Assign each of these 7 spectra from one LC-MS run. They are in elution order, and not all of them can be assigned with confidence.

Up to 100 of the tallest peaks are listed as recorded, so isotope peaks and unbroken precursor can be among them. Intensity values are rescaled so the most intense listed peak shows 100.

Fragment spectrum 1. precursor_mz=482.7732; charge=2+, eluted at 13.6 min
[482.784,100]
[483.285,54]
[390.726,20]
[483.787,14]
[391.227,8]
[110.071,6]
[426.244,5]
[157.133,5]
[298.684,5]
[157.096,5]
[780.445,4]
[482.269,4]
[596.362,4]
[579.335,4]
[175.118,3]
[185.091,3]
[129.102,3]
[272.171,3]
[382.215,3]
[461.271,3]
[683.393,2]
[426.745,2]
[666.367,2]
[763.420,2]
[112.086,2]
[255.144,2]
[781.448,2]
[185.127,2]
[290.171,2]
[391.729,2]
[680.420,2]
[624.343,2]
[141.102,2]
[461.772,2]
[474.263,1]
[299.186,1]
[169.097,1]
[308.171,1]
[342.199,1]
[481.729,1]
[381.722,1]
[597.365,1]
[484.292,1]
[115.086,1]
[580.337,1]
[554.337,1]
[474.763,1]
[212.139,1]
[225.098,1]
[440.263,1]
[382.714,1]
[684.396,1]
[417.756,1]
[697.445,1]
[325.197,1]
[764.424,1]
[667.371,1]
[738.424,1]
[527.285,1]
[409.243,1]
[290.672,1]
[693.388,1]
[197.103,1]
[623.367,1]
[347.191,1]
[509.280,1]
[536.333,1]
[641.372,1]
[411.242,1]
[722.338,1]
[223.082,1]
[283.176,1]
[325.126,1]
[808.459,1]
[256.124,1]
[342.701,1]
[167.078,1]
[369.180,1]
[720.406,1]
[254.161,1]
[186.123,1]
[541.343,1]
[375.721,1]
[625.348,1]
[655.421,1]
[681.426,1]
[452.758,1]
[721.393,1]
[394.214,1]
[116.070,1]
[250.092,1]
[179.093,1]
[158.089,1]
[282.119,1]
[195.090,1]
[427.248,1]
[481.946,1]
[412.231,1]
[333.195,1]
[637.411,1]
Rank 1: (+43.01)-SHGLVRPR
Reliability: moderate, 75%
Lower-ranked matches: none found
Fragment ions:
110.071: imm H
112.086: imm R-NH3
158.089: y1-NH3
175.118: y1
250.092: b2-H2O
254.161: y2-H2O
255.144: y2-NH3
272.171: y2
325.126: b3
347.191: b6++
409.243: y7-NH3++
411.242: y3-NH3
417.756: y7++
474.263: precursor-NH3++
474.763: precursor-NH3++ 13C
680.420: y6-NH3
681.426: y6-NH3 13C
697.445: y6

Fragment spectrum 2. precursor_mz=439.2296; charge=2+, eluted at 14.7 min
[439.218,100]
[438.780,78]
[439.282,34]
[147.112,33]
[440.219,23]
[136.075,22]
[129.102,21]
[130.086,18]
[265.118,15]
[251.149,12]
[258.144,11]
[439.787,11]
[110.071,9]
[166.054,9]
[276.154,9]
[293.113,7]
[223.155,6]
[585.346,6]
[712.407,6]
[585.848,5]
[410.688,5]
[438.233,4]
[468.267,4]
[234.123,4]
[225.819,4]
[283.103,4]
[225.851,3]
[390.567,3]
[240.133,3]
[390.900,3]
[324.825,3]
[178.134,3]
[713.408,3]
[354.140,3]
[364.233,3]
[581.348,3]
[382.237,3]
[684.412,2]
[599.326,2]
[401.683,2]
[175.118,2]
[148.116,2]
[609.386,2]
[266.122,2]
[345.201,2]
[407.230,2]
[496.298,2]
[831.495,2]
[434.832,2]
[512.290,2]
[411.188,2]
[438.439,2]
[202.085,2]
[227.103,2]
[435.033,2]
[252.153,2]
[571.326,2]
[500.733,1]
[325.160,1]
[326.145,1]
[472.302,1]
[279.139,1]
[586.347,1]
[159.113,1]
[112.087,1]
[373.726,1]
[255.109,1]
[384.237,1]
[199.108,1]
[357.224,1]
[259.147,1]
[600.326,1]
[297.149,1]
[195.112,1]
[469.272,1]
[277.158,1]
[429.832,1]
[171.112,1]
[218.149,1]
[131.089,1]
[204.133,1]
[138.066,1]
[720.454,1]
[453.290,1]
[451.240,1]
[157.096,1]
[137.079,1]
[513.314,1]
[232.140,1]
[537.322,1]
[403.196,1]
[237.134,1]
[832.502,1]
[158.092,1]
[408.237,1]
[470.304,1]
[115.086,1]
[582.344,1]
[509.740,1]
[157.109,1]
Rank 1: RQVQSLM(+15.99)
Reliability: weak, 50%
Lower-ranked matches: none found
Fragment ions:
112.087: imm R-NH3
166.054: y1
279.139: y2
384.237: b3
407.230: precursor-CH4SO++
512.290: b4
599.326: b5
600.326: b5 13C
684.412: a6
712.407: b6
713.408: b6 13C

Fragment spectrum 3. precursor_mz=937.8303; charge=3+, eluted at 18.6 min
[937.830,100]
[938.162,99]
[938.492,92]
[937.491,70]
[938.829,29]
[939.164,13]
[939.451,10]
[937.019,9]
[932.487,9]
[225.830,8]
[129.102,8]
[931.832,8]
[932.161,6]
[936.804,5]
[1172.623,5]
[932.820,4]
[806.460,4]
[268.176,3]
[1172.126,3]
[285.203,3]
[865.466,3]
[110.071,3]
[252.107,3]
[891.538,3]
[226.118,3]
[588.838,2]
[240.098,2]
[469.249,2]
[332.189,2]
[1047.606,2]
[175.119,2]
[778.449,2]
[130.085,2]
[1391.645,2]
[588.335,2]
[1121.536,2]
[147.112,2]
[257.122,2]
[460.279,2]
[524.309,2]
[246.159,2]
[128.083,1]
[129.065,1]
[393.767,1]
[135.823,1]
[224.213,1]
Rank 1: KRPAPQQIQQVQQQAVQNRN(+0.98)HNAK at M+1
Reliability: weak, 50%
Lower-ranked matches: KRPAPQQIQQVQQQAVQN(+0.98)RNHNAK at M+1 (very weak, 20%); KRPAPQQIQQVQQQAVQ(+0.98)NRNHNAK at M+1 (very weak, 5%)
Fragment ions (top candidate):
110.071: imm H
129.102: y1-H2O
130.085: y1-NH3
147.112: y1
268.176: b2-NH3
285.203: b2
332.189: y3
460.279: b8++
469.249: y4
524.309: b9++
588.335: b10++
588.838: b10++ 13C
806.460: b7
865.466: b15++
931.832: precursor-NH3+++
932.161: precursor-NH3+++ 13C
1047.606: b9

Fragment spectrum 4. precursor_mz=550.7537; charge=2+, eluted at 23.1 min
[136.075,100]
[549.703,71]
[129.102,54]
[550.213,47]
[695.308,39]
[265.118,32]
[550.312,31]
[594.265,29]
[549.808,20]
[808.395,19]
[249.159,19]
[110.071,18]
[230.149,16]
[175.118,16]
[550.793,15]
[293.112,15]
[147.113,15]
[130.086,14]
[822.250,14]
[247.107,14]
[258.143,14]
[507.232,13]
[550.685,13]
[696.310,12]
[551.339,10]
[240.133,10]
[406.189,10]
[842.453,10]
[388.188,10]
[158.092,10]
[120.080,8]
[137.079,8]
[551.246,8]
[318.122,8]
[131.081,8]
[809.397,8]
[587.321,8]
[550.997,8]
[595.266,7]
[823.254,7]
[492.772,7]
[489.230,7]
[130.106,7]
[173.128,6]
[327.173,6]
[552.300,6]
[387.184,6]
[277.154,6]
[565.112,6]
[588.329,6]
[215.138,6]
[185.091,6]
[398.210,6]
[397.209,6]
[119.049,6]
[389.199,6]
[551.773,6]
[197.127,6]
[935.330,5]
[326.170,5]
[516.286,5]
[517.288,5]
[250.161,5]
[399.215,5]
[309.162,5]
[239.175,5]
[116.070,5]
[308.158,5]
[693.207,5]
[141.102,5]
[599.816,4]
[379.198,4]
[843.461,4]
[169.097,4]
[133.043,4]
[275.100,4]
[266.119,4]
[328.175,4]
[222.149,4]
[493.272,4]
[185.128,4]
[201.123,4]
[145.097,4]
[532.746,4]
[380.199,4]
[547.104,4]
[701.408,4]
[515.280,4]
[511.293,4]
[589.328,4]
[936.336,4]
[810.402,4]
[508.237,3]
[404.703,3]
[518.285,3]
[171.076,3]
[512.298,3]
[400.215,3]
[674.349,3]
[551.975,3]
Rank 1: EYLTSTAC(+57.02)R
Reliability: very strong, 99%
Lower-ranked matches: none found
Fragment ions:
133.043: imm C(cam)
136.075: imm Y
137.079: imm Y 13C
158.092: y1-NH3
175.118: y1
265.118: a2
266.119: a2 13C
275.100: b2-H2O
293.112: b2
318.122: y2-NH3
388.188: b3-H2O
404.703: y7++
406.189: y3
489.230: b4-H2O
507.232: y4
508.237: y4 13C
594.265: y5
595.266: y5 13C
695.308: y6
696.310: y6 13C
808.395: y7
809.397: y7 13C
810.402: y7 13C2

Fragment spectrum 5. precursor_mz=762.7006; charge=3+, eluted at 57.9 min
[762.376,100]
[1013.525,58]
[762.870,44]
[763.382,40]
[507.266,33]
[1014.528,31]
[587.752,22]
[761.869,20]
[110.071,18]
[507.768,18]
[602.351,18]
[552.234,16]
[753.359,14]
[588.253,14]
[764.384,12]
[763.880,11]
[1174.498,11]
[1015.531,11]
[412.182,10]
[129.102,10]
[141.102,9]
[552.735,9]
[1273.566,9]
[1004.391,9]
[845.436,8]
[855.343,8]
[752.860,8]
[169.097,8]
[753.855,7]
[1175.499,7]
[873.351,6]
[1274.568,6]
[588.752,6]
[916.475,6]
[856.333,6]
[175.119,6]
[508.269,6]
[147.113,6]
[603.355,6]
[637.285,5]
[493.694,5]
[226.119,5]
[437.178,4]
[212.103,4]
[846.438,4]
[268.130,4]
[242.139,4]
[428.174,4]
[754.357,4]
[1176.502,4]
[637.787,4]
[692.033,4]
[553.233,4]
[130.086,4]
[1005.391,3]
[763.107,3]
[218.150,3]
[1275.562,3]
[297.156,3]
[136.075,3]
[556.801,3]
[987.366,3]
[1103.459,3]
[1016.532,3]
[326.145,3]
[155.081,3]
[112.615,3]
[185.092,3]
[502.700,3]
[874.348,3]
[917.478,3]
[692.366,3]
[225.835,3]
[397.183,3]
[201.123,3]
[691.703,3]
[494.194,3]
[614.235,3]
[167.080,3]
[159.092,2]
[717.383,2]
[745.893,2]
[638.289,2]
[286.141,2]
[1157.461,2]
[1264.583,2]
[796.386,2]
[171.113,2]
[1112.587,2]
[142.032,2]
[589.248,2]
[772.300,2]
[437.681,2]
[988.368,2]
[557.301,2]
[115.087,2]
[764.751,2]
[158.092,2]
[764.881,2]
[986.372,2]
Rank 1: PNNAGC(+57.02)SATMVAVPAGADPSTVAK
Reliability: very strong, 99%
Lower-ranked matches: none found
Fragment ions:
129.102: y1-H2O
130.086: y1-NH3
141.102: int(PA-CO)
147.113: y1
167.080: int(PS-H2O)
169.097: int(PA)
171.113: int(VA)
185.092: int(PS)
201.123: y2-NH3
212.103: b2
218.150: y2
226.119: int(PAG)
268.130: int(PST-H2O)
286.141: int(PST)
297.156: int(PAGA)
326.145: b3
397.183: b4
412.182: int(PAGAD)
437.178: b5-NH3
507.266: y11++
507.768: y11++ 13C
508.269: y11++ 13C2
556.801: y12++
557.301: y12++ 13C
602.351: y6
603.355: y6 13C
614.235: b6
717.383: y7
772.300: b8
845.436: y9
846.438: y9 13C
855.343: b9-H2O
856.333: b9-NH3
873.351: b9
874.348: b9 13C
916.475: y10
917.478: y10 13C
986.372: b10-H2O
987.366: b10-NH3
988.368: b10-NH3 13C
1004.391: b10
1005.391: b10 13C
1013.525: y11
1014.528: y11 13C
1015.531: y11 13C2
1016.532: y11 13C3
1103.459: b11
1112.587: y12
1157.461: b12-NH3
1174.498: b12
1175.499: b12 13C
1176.502: b12 13C2
1273.566: b13
1274.568: b13 13C
1275.562: b13 13C2

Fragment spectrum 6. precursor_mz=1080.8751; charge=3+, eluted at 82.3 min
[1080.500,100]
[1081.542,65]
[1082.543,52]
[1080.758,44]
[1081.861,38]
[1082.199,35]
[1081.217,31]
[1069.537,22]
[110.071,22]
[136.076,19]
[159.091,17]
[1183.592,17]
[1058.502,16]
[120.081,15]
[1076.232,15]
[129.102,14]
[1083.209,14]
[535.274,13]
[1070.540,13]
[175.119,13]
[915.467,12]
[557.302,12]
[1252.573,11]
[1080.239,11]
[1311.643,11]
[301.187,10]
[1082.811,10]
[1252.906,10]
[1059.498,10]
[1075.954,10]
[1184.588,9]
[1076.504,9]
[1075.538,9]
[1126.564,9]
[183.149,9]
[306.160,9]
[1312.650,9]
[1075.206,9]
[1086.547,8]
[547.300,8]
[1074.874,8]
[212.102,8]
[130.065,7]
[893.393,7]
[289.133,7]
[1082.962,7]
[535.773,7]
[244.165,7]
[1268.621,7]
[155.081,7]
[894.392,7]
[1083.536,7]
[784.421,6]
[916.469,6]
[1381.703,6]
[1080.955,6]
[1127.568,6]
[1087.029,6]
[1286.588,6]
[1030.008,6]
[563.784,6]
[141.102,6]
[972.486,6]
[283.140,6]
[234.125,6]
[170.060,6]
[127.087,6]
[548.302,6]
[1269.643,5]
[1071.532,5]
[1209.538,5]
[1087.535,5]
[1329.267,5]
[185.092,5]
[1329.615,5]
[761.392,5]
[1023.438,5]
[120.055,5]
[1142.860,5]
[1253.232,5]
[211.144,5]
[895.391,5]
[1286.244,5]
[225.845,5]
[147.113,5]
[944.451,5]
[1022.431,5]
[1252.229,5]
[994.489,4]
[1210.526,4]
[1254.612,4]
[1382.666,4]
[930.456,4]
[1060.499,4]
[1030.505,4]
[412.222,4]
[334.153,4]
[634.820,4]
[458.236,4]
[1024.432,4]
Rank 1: K(+57.02)ELEQVC(+57.02)NPIISGLYQGAGGPGPGGFGAQGPK
Reliability: weak, 50%
Lower-ranked matches: (+57.02)-KELEQVC(+57.02)NPIISGLYQGAGGPGPGGFGAQGPK (very weak, 15%); KE(+57.02)LEQVC(+57.02)NPIISGLYQGAGGPGPGGFGAQGPK (very weak, 10%); KELE(+57.02)QVC(+57.02)NPIISGLYQGAGGPGPGGFGAQGPK (very weak, 10%)
Fragment ions (top candidate):
120.081: imm F
127.087: int(GP-CO)
129.102: y1-H2O
136.076: imm Y
147.113: y1
155.081: int(GP)
183.149: int(PI-CO)
211.144: int(PI)
212.102: int(NP)
244.165: y2
283.140: int(QGP)
301.187: y3
412.222: y4-NH3
458.236: y10++
535.274: y12++
535.773: y12++ 13C
557.302: b4
563.784: y13++
634.820: b10++
761.392: y8
784.421: b6
915.467: y10
916.469: y10 13C
930.456: y21++
944.451: b7
972.486: y11
1030.505: a8
1058.502: b8
1059.498: b8 13C
1060.499: b8 13C2
1069.537: y12
1070.540: y12 13C
1074.874: precursor-H2O+++
1075.206: precursor-H2O+++ 13C
1075.538: precursor-H2O+++ 13C2
1086.547: b20++
1126.564: y13
1127.568: y13 13C
1183.592: y14
1184.588: y14 13C
1254.612: y15
1268.621: b10
1269.643: y27-H2O++
1311.643: y16
1312.650: y16 13C
1381.703: b11

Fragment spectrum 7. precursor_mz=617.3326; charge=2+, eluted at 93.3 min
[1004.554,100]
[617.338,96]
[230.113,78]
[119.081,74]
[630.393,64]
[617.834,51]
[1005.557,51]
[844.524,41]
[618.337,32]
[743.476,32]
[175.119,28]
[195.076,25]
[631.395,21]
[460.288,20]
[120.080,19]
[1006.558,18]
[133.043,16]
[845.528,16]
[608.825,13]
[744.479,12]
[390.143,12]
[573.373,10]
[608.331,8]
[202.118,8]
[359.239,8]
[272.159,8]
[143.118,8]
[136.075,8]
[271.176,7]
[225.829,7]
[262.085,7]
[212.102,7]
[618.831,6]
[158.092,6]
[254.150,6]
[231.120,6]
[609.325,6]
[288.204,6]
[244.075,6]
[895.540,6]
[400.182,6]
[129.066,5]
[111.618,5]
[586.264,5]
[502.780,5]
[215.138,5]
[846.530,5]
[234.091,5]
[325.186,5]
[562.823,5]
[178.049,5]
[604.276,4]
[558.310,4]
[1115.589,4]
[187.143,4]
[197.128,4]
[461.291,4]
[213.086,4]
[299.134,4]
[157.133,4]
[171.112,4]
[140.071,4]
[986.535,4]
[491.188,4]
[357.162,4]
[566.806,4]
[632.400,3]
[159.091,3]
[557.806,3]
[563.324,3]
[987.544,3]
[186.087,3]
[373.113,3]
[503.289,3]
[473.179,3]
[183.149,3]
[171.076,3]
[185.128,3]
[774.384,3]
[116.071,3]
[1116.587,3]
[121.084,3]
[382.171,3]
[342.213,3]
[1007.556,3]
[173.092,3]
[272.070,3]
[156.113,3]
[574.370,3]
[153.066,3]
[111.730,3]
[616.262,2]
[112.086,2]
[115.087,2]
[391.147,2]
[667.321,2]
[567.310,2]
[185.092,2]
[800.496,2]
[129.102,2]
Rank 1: TQC(+57.02)TLGLTALR
Reliability: very strong, 99%
Lower-ranked matches: none found
Fragment ions:
112.086: imm R-NH3
133.043: imm C(cam)
143.118: int(LG-CO)
157.133: int(AL-CO)
158.092: y1-NH3
171.112: int(LG)
173.092: int(TA)
175.119: y1
185.128: int(AL)
187.143: int(TL-CO)
197.128: int(TL-H2O)
202.118: a2
212.102: b2-H2O
213.086: b2-NH3
215.138: int(TL)
230.113: b2
234.091: int(C(+57.02)T-CO)
244.075: int(C(+57.02)T-H2O)
254.150: int(TLG-H2O)
262.085: int(C(+57.02)T)
271.176: y2-NH3
272.159: int(TLG)
288.204: y2
342.213: y3-NH3
359.239: y3
373.113: b3-NH3
390.143: b3
391.147: b3 13C
460.288: y4
461.291: y4 13C
473.179: b4-H2O
491.188: b4
502.780: y9++
557.806: y10-H2O++
558.310: y10-H2O++ 13C
566.806: y10++
567.310: y10++ 13C
573.373: y5
586.264: b5-H2O
604.276: b5
608.331: precursor-H2O++
608.825: precursor-NH3++
609.325: precursor-NH3++ 13C
617.338: precursor++
617.834: precursor++ 13C
618.337: precursor++ 13C2
630.393: y6
631.395: y6 13C
632.400: y6 13C2
743.476: y7
744.479: y7 13C
774.384: b7
844.524: y8
845.528: y8 13C
846.530: y8 13C2
986.535: y9-H2O
987.544: y9-H2O 13C
1004.554: y9
1005.557: y9 13C
1006.558: y9 13C2
1007.556: y9 13C3
1115.589: y10-NH3
1116.587: y10-NH3 13C

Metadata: The sample comes from Homo sapiens. Structural study of the recombinant 13-subunit human PBAF chromatin remodeling complex bound to an in vitro acetylated nucleosome in the ADP-BeF3 state. Cross-linking mass spectrometry of the PBAF-nucleosome complex supported cryo-EM model building; the three runs are repeat injections of one cross-linked sample. Conditions of this sample: strain: Expi293F; material: purified recombinant PBAF complex bound to acetylated nucleosome; treatment: DSS cross-linking with ADP-BeF3. The proteins underwent trypsin digestion. Fragmentation was carried out by HCD, with Q Exactive as the instrument.